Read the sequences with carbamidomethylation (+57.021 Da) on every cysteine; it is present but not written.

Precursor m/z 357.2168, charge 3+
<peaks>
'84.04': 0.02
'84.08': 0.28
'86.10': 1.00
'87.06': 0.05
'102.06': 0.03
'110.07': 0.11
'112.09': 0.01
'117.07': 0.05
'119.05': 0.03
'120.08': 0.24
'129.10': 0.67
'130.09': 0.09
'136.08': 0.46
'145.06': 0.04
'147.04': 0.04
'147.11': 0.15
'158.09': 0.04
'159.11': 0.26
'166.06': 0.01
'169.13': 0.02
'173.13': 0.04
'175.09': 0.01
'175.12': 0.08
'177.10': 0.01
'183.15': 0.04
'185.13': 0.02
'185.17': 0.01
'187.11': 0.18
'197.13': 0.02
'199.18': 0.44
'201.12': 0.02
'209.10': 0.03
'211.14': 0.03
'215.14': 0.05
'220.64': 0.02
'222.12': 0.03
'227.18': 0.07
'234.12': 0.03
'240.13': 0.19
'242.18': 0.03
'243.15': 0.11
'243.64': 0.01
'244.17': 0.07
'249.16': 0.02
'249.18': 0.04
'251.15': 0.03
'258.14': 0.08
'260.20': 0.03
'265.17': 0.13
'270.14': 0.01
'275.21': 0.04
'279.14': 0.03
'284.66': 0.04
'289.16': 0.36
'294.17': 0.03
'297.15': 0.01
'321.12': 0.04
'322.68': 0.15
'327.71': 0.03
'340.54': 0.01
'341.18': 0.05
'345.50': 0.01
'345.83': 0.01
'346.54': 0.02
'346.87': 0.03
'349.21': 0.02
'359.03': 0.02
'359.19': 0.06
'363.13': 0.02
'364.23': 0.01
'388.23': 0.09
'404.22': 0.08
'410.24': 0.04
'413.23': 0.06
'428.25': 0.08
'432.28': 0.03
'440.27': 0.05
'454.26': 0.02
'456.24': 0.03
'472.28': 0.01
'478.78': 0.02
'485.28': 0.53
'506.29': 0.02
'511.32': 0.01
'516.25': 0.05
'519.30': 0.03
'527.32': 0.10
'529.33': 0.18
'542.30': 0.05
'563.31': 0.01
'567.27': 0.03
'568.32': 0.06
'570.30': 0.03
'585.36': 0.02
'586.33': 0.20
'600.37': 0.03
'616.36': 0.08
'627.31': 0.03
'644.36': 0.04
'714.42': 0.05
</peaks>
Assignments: 175.12 [y1 +R] | 289.16 [y3 +GG] | 388.23 [y4 +V] | 485.28 [y5 +P] | 243.15 [y5²⁺] | 586.33 [y6 +T] | 714.42 [y7 +K] | 478.78 [y9²⁺ +IE] | 227.18 [b2 +LI] | 585.36 [b5 +EKT] | 158.09 [y1-NH3] | 568.32 [y6-H2O] | 284.66 [y6-H2O²⁺] | 413.23 [y8-H2O²⁺] | 199.18 [a2] | 341.18 [int. EKT-H2O] | 359.19 [int. EKT] | 456.24 [int. EKTP] | 472.28 [int. IEKT] | 84.04 [E-H2O immonium] | 84.08 [K-NH3 immonium] | 86.10 [L/I immonium] | 102.06 [E immonium] | 112.09 [R-NH3 immonium]
Putative peptide: LIEKTPVGGR
Chance of being right: 99%
Modifications: none; Formula: C47H84N14O14; Theoretical neutral mass: 1068.6291 Da; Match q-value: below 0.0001

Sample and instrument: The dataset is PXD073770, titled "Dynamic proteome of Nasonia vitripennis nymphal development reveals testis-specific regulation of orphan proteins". The biological material was derived from Nasonia vitripennis. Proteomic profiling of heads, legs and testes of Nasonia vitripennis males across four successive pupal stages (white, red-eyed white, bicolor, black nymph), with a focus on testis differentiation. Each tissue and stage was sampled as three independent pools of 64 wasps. Proteins were subjected to digestion with trypsin. Run on Q Exactive HF.